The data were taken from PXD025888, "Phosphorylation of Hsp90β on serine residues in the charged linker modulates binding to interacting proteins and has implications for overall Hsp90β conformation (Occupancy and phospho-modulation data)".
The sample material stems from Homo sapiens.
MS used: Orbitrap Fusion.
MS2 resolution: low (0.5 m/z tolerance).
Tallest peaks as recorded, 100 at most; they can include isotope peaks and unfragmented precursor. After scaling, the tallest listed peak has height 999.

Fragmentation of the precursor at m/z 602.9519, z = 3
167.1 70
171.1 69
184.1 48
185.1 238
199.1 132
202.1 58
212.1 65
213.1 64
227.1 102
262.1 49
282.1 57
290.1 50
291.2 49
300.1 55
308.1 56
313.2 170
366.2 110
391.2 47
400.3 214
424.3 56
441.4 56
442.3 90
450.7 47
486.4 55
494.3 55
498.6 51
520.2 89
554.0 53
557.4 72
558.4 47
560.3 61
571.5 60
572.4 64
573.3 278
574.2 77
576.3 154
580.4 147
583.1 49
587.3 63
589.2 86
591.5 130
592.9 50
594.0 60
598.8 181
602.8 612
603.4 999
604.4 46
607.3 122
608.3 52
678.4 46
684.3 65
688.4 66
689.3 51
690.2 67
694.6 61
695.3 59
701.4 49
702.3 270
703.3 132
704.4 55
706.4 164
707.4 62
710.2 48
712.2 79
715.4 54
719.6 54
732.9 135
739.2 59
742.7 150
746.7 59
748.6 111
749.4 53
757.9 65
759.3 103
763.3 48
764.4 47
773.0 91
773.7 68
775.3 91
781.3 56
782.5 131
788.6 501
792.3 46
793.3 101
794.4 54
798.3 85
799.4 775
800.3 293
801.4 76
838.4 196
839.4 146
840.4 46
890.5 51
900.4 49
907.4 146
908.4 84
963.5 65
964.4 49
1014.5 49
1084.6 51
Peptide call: K(+8.01)GNPDSVSNTPEMEQR(+10.01)
Estimated confidence: confident
Other candidates: -
Modified residues: a heavy SILAC label on K1 and a heavy SILAC label on R16; Calculated mass: 1805.8333 Da; Measured neutral mass: 1805.834 Da; Order not fixed by the main ion series: K1-N3, P4-D5
Annotated peaks: 185.1: y1+ | 313.2: y2+ | 442.3: y3+ | 573.3: y4+ | 702.3: y5+ | 799.4: y6+ | 400.3: y6++ | 900.4: y7+ | 450.7: y7++ | 1014.5: y8+ | 308.1: b3+ | 520.2: b5+ | 607.3: b6+ | 706.4: b7+ | 793.3: b8+ | 907.4: b9+ | 167.1: y1-H2O+ | 424.3: y3-H2O+ | 781.3: y6-H2O+ | 290.1: b3-H2O+ | 589.2: b6-H2O+ | 688.4: b7-H2O+ | 775.3: b8-H2O+ | 678.4: a7+ | 574.2: y4+ 13C | 608.3: b6+ 13C | 703.3: y5+ 13C | 707.4: b7+ 13C | 794.4: b8+ 13C | 800.3: y6+ 13C | 908.4: b9+ 13C